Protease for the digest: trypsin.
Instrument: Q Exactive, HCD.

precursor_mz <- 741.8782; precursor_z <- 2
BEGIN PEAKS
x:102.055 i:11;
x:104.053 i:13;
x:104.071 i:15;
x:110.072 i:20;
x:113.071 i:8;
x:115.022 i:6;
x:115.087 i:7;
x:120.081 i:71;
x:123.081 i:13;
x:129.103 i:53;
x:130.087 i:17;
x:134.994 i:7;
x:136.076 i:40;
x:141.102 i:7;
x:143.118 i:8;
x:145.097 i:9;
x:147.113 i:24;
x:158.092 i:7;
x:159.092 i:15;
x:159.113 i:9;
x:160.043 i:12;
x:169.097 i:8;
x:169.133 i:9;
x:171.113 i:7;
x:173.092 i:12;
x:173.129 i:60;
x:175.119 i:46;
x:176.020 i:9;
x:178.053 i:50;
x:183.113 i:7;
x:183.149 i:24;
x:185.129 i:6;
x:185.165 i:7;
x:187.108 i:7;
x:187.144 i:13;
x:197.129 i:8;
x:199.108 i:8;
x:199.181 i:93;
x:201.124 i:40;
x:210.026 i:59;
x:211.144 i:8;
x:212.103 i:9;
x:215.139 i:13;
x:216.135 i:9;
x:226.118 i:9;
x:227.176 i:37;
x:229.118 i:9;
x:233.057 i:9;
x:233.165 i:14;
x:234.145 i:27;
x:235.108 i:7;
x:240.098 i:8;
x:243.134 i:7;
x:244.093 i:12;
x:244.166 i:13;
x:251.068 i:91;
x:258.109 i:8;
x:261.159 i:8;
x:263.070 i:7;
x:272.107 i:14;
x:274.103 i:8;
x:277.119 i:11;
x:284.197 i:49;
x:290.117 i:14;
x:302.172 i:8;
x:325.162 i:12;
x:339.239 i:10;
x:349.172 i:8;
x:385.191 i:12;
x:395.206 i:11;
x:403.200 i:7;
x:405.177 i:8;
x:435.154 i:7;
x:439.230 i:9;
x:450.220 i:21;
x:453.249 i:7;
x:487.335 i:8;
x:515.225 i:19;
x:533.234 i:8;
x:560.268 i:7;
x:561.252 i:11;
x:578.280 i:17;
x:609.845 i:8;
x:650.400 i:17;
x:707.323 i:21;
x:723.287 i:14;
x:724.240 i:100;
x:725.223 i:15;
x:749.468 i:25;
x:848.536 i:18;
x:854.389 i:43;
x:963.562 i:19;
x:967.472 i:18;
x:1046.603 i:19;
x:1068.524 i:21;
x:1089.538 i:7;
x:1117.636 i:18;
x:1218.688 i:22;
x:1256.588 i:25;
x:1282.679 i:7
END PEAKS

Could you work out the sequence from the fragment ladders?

Precursor (2+) at m/z 741.8782: neutral mass 1481.742 Da.

Beginning at water plus a proton (19.018), read the y ions from the C-terminus:
y1 147.113: +128.095 = K
y2 234.145: +87.032 = S
y3 349.172: +115.027 = D
y4 450.220: +101.048 = T
y5 578.280: +128.060 = Q
y6 707.323: +129.043 = E
y7 854.389: +147.066 = F
y8 967.472: +113.083 = L/I
y9 1068.524: +101.052 = T
y11 1256.588: +188.064 = a gap that could be G + M, or S + T
Whole peptide (MH+) minus the last y ion: 226.16 = possibly L/I + L/I

Stepping through the b ions from the N-terminus, beginning from a proton (1.007):
b2 227.176: +226.169 = possibly L/I + L/I
b3 284.197: +57.021 = G

From b 284.197, y 1068.524 and the neutral mass: 131.04 = M

The steps fix (226.169 Da)GMTLFEQTDSK, where a mass stands for residues that they leave open. Any L could be I.

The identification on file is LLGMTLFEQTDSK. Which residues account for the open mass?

LL weighs 226.168, for the gap of 226.169.
The whole peptide comes to 1481.744 Da, against 1481.742 measured.

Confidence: 99%
Identified fragments: 199.181: a2 | 120.081: imm F | 129.103: y1-18 | 284.197: b3 | 854.389: y7 | 227.176: b2 | 234.145: y2 | 1256.588: y11 | 147.113: y1 | 707.323: y6 | 1068.524: y9 | 450.220: y4 | 967.472: y8 | 130.087: y1-17 | 578.280: y5 | 272.107: internal GMT-18 | 290.117: internal GMT | 104.053: imm M | 561.252: y5-17 | 102.055: imm E | 216.135: y2-18 | 405.177: internal FEQ | 349.172: y3 | 560.268: y5-18 | 403.200: internal LGMT
Further peaks fit a co-eluting peptide: TVTAM[Oxidation]DVVYALKR, 2+, precursor 741.91. Ions: 175.119: y1 | 201.124: b2 | 302.172: b3 | 487.335: y4 | 650.400: y5 | 749.468: y6 | 848.536: y7 | 963.562: y8 | 1282.679: y11